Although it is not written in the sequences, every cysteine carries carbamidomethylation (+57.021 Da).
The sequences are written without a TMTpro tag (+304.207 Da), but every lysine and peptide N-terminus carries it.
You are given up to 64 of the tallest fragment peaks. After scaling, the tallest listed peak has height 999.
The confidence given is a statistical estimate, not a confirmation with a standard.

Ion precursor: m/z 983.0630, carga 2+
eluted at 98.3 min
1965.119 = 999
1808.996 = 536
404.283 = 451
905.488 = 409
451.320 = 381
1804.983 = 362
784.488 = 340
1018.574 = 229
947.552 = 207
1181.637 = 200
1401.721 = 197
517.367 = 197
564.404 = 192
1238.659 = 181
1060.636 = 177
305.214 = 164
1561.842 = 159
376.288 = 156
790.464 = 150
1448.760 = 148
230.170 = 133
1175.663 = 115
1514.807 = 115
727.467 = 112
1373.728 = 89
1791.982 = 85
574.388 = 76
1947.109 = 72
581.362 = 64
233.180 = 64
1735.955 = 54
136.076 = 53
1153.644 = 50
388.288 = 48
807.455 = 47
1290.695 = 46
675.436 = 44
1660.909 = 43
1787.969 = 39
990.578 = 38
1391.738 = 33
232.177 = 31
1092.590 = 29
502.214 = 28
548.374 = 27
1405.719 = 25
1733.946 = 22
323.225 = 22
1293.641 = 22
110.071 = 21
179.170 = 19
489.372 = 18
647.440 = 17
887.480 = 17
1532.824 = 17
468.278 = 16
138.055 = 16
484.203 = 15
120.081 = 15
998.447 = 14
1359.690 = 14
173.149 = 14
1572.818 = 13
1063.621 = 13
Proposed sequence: VLGTDDLYGYLK
Match probability: 99%
Could also be: n/a
Modifications: only the fixed ones | Monoisotopic mass: 1964.1116 Da | Share of listed intensity explained: 75% | Bond coverage: 11 of 11 | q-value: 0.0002
Explained peaks: 136.076: immonium Y | 305.214: tag ion | 376.288: a1 | 404.283: b1 | 451.320: y1 | 489.372: a2 | 517.367: b2 | 564.404: y2 | 574.388: b3 | 647.440: a4 | 675.436: b4 | 727.467: y3 | 784.488: y4 | 790.464: b5 | 887.480: b6-H2O | 905.488: b6 | 947.552: y5 | 990.578: a7 | 1018.574: b7 | 1060.636: y6 | 1153.644: a8 | 1175.663: y7 | 1181.637: b8 | 1238.659: b9 | 1290.695: y8 | 1373.728: y9-H2O | 1391.738: y9 | 1401.721: b10 | 1448.760: y10 | 1514.807: b11 | 1561.842: y11 | 1965.119: parent

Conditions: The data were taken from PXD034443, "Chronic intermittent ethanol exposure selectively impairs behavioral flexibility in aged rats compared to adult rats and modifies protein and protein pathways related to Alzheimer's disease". Sample: Rattus norvegicus. Sample conditions: material: hippocampus; time: young adult (8 weeks old at start); tmt mix: ethanol gavage and water gavage rats; fraction: 8. Proteolysis: trypsin. Instrument of acquisition: Q Exactive HF.